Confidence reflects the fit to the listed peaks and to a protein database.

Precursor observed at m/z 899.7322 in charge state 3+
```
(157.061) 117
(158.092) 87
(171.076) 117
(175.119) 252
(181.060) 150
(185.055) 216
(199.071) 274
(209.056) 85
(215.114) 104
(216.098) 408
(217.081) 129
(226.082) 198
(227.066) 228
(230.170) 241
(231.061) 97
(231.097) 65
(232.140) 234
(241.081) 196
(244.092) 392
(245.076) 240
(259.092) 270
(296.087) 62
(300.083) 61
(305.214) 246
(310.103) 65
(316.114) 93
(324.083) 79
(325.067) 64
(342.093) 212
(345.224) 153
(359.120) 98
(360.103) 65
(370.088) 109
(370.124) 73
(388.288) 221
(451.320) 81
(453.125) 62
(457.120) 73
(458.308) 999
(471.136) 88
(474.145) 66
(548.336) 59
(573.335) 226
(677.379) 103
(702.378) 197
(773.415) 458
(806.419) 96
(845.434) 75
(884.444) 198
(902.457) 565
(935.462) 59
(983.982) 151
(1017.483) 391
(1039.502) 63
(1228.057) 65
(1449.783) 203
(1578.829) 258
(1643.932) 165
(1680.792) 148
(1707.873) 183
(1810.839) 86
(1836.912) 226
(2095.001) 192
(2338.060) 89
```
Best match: NEDDEEEEEEK(+304.21)DEAEDLLGR, 99%
Modifications: a TMTpro tag on K11 | Chemical formula: C102[13C]7H170N26[15N]2O51 | Calculated monoisotopic mass: 2696.1745 Da | Mass error: +0.1 ppm | Matched intensity: 74% | Residues whose order the peaks leave open: N1-E2
Peak assignments: y1-NH3 (158.092), y1 (175.119), y2-NH3 (215.114), a2 (216.098), int. ED-CO (217.081), b2-H2O (226.082), b2-NH3 (227.066), int. DD (231.061), int. EE-CO (231.097), y2 (232.140), int. EE-H2O (241.081), b2 (244.092), int. ED (245.076), int. EE (259.092), cleaved tag (305.214), int. DEA (316.114), b3-NH3 (342.093), y3 (345.224), b3 (359.120), int. EDD (360.103), b4-NH3 (457.120), y4 (458.308), b4 (474.145), int. K(+304.21)D (548.336), y5 (573.335), int. EK(+304.21)D (677.379), y6 (702.378), y7 (773.415), int. EEK(+304.21)D (806.419), y12-H2O++ (845.434), y8-H2O (884.444), y8 (902.457), y9 (1017.483), y10 (1449.783), y11 (1578.829), y12 (1707.873), y13 (1836.912), y15 (2095.001)

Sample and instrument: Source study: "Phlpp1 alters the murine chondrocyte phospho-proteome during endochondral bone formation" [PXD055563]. Species: Mus musculus. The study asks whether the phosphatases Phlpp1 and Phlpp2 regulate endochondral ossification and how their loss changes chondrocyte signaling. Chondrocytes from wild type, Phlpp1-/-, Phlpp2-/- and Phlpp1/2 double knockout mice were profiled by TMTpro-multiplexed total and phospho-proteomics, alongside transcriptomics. Sample details: material: chondrocytes; extract: total protein (unenriched); fraction: 07. Enzymatic digestion was performed using trypsin. The spectra were recorded on Orbitrap Fusion Lumos.